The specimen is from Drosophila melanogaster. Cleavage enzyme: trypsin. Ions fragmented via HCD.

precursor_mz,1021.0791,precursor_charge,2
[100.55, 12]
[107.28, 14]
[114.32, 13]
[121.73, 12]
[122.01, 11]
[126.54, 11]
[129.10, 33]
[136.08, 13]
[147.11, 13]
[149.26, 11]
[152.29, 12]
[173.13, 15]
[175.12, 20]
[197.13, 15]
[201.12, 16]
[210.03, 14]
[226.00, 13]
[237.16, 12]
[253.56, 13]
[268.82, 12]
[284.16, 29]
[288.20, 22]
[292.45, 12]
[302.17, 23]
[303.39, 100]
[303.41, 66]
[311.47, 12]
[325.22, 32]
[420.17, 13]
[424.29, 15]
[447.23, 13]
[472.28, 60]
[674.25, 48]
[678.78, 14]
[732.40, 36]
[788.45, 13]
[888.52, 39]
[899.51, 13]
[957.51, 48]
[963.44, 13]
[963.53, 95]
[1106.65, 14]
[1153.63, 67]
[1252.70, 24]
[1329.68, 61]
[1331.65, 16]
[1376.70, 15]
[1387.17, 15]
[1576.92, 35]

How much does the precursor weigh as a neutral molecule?
Take the m/z, subtract 1.00728, multiply what remains by 2, and you get 2040.144 Da.

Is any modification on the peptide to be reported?
No modifications to list.

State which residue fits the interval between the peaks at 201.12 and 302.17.
The two peaks differ by 101.05; this matches threonine (T), residue mass 101.05.

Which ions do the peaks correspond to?
y1-H2O (129.10) | imm. Y (136.08) | y1 (147.11) | a2 (173.13) | b2 (201.12) | b3-H2O (284.16) | b3 (302.17) | int. PVK (325.22) | int. PVKV (424.29) | b4-H2O (447.23) | y4 (472.28) | y6 (732.40) | b8 (888.52) | y8 (957.51) | y10 (1153.63) | y11 (1252.70) | y14 (1576.92)

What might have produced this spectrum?
TVTYPVKVPVPQPYPVEK, firm

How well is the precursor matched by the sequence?
The calculated m/z equals 1021.0721; accordingly, the error equals +6.9 ppm.

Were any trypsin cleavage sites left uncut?
Cleavage was missed after K7, for a total of 1.